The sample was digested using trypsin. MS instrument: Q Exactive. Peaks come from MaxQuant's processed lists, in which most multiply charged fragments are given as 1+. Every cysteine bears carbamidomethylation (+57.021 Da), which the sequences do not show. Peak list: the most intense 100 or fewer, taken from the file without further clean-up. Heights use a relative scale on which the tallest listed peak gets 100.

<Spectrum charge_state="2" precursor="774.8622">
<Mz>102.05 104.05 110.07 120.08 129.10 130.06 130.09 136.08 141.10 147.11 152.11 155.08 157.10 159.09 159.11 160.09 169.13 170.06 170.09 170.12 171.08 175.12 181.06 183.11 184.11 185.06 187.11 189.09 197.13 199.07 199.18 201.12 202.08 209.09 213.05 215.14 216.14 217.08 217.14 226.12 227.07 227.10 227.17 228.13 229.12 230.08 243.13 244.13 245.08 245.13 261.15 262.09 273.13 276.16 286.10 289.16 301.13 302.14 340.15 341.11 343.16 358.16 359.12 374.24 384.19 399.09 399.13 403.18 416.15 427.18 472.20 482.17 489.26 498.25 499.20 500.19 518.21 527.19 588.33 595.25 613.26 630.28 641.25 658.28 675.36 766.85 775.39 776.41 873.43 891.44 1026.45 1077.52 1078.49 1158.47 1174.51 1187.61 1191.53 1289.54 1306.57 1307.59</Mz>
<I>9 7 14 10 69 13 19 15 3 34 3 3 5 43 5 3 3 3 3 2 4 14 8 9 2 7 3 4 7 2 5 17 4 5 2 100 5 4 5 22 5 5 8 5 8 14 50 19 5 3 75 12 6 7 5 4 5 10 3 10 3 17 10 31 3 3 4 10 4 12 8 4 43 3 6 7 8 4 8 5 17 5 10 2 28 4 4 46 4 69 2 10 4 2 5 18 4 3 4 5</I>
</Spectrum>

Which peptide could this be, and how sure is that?
LEDNWDTSVDINK
Estimated confidence: 0.99
Competing matches: none found

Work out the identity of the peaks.
102.05 → imm(E)
129.10 → y1-H2O
130.09 → y1-NH3
147.11 → y1
159.09 → imm(W)
159.11 → int. SV-CO
160.09 → imm(W) M+1
171.08 → int. TS-H2O
187.11 → int. SV
189.09 → int. TS
199.07 → int. DT-H2O
201.12 → int. DI-CO
202.08 → int. DN-CO
215.14 → a2
216.14 → a2 M+1
217.08 → int. DT
227.07 → int. ED-H2O
228.13 → int. IN
229.12 → int. DI
230.08 → int. DN
243.13 → b2
244.13 → y2-NH3
245.08 → int. ED
245.13 → y2-NH3 M+1
261.15 → y2
273.13 → int. NW-CO
301.13 → int. NW
302.14 → int. SVD
340.15 → b3-H2O
341.11 → int. EDN-H2O
343.16 → int. DIN
358.16 → b3
359.12 → int. EDN
374.24 → y3
403.18 → int. DTSV
416.15 → int. DNW
472.20 → b4
489.26 → y4
588.33 → y5
630.28 → a5
641.25 → b5-NH3
658.28 → b5
675.36 → y6
873.43 → y8-H2O
891.44 → y8
1077.52 → y9
1158.47 → b10-NH3
1174.51 → y10-NH3
1289.54 → y11-NH3
1306.57 → y11

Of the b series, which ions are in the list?
b2, b3, b4 and b5.